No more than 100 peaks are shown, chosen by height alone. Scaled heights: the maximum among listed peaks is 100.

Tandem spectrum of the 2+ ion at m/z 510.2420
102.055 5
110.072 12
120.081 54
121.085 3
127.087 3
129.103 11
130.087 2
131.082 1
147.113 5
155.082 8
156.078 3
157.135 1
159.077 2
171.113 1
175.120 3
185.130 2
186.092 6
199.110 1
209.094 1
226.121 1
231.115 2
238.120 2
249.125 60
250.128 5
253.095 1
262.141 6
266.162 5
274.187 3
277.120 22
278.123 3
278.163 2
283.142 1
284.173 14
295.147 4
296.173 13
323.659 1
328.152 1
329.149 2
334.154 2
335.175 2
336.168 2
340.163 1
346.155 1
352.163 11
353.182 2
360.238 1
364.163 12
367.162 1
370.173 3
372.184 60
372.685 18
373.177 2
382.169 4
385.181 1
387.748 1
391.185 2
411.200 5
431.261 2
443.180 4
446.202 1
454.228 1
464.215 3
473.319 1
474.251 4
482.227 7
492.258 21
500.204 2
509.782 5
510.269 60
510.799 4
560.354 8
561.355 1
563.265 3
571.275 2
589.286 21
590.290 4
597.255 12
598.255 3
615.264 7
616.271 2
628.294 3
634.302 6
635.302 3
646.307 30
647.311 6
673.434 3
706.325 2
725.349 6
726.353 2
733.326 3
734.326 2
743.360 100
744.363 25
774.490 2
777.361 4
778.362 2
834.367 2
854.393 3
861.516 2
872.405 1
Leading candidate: FEPGPTEDK
ID confidence: very high
Mods: none
Formula: C45H66N10O17
Calculated monoisotopic mass: 1018.4607 Da
Mass error: +8.5 ppm
Intensity explained: 64%
Backbone bonds with an ion: 7 of 8
Precursor neutral mass: 1018.469 Da
Peak annotations: 147.113 = y1 | 262.141 = y2 | 391.185 = y3 | 589.286 = y5 | 295.147 = y5 2+ | 646.307 = y6 | 323.659 = y6 2+ | 743.360 = y7 | 372.184 = y7 2+ | 872.405 = y8 | 277.120 = b2 | 129.103 = y1-H2O | 130.087 = y1-NH3 | 373.177 = y3-H2O | 571.275 = y5-H2O | 628.294 = y6-H2O | 725.349 = y7-H2O | 854.393 = y8-H2O | 249.125 = a2 | 127.087 = PG-CO internal | 155.082 = PG internal | 171.113 = PT-CO internal | 199.110 = PT internal | 328.152 = PTE internal | 353.182 = PGPT internal | 443.180 = PTED internal | 482.227 = PGPTE internal | 597.255 = PGPTED internal | 102.055 = imm E | 120.081 = imm F | 121.085 = imm F iso1 | 250.128 = a2 iso1 | 278.123 = b2 iso1 | 372.685 = y7 2+ iso1 | 590.290 = y5 iso1 | 598.255 = PGPTED internal iso1 | 647.311 = y6 iso1 | 726.353 = y7-H2O iso1 | 744.363 = y7 iso1
Likely interfering peptide: TGSTISLGKR (2+), giving 159.077 = b2 | 175.120 = y1 | 360.238 = y3 | 473.319 = y4 | 560.354 = y5 | 774.490 = y7 | 861.516 = y8

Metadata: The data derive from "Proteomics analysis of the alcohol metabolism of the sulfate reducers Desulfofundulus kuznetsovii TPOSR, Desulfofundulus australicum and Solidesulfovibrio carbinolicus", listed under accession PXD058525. The proteins underwent trypsin digestion. Mass spectrometer Orbitrap Exploris 480, fragmentation HCD.